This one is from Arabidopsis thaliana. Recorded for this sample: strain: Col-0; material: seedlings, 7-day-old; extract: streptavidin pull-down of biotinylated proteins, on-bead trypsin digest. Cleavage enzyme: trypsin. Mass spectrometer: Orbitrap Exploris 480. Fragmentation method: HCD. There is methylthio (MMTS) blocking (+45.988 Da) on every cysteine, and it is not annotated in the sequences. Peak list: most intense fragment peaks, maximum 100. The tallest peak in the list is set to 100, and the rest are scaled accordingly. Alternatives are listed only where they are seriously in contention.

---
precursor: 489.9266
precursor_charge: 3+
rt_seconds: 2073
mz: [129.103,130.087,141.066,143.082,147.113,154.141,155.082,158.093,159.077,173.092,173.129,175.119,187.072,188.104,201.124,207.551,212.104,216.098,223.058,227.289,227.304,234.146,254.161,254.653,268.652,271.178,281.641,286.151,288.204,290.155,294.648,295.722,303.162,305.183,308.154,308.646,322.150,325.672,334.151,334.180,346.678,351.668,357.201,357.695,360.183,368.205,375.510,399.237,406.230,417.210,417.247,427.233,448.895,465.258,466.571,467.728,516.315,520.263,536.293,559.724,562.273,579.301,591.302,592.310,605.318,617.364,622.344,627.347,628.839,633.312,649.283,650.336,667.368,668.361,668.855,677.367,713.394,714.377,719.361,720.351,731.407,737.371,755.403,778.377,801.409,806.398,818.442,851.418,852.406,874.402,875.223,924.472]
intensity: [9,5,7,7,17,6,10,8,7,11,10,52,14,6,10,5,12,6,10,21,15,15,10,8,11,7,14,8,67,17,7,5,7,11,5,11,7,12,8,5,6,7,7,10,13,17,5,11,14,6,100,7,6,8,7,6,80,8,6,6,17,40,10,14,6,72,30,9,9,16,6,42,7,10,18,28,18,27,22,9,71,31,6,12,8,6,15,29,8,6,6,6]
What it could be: {"NPRPNASNTVELR": "99%"}
Molecular formula: C60H102N22O21
Calculated mass: 1466.7590 Da
Bond coverage: 12 of 12
Residues the ladder does not order: none
Identified fragments: internal-AS-18 at 141.066, y1-17 at 158.093, internal-AS at 159.077, internal-TV-28 at 173.129, y1 at 175.119, internal-NT-28 at 188.104, internal-TV at 201.124, b2 at 212.104, internal-NT at 216.098, internal-PR at 254.161, y2-17 at 271.178, b5-17(2+) at 281.641, y2 at 288.204, b5(2+) at 290.155, b6(2+) at 325.672, y6-18(2+) at 357.201, y6-17(2+) at 357.695, b7-18(2+) at 360.183, b3 at 368.205, y3-18 at 399.237, y3 at 417.247, b4 at 465.258, b9-18(2+) at 467.728, y4 at 516.315, internal-PRPNA at 536.293, b5-17 at 562.273, b5 at 579.301, y5 at 617.364, a6 at 622.344, y11(2+) at 628.839, b6-17 at 633.312, b6 at 650.336, y12-18(2+) at 668.361, y12-17(2+) at 668.855, y12(2+) at 677.367, y6-18 at 713.394, y6-17 at 714.377, b7-18 at 719.361, b7-17 at 720.351, y6 at 731.407, b7 at 737.371, y7-17 at 801.409, y7 at 818.442, b8 at 851.418